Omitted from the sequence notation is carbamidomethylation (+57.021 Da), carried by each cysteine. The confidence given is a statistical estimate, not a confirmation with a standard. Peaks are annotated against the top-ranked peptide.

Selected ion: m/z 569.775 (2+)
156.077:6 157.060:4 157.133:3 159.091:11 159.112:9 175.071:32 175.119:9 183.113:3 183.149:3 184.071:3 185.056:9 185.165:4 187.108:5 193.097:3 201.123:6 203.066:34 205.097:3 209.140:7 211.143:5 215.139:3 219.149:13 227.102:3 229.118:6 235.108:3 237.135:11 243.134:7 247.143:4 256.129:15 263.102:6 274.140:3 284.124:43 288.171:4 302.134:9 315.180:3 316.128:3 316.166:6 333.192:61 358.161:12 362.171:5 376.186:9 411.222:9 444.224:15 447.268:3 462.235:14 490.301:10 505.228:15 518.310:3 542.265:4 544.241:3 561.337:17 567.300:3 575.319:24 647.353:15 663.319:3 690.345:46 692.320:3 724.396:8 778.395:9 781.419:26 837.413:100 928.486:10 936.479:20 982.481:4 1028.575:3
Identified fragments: 333.19 = y2 +WK | 462.24 = y3 +E | 575.32 = y4 +I | 690.35 = y5 +D | 837.41 = y6 +F | 936.48 = y7 +V | 203.07 = b2 +DS | 302.13 = b3 +V | 315.18 = y2-18 | 316.17 = y2-17 | 444.22 = y3-18 | 185.06 = b2-18 | 284.12 = b3-18 | 175.07 = a2 | 274.14 = a3 | 159.11 = int(SV-28) | 187.11 = int(SV) | 201.12 = int(DI-28) | 215.14 = int(IE-28) | 219.15 = int(VF-28) | 229.12 = int(DI) | 235.11 = int(FD-28) | 243.13 = int(IE) | 247.14 = int(VF) | 263.10 = int(FD) | 316.13 = int(EW) | 358.16 = int(DIE) | 362.17 = int(VFD) | 376.19 = int(FDI) | 505.23 = int(FDIE) | 544.24 = int(DIEW) | 159.09 = imm. W
Potential peptides:
1. DSVFDIEWK (secure)
Modified residues: none | Elemental formula: C53H75N11O17 | Calculated mass: 1137.5342 Da | Share of listed intensity explained: 71% | Cleavages seen: 6 of 8 | Source protein: Glycine--tRNA ligase alpha subunit (glyQ, O67081) | Precursor neutral mass: 1137.535 Da

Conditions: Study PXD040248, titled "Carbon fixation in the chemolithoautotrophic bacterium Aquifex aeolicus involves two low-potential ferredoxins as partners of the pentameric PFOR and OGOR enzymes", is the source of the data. Sample species: Aquifex aeolicus. The protein sample was treated with trypsin for digestion. Fragment spectra were generated by HCD and measured on Q Exactive.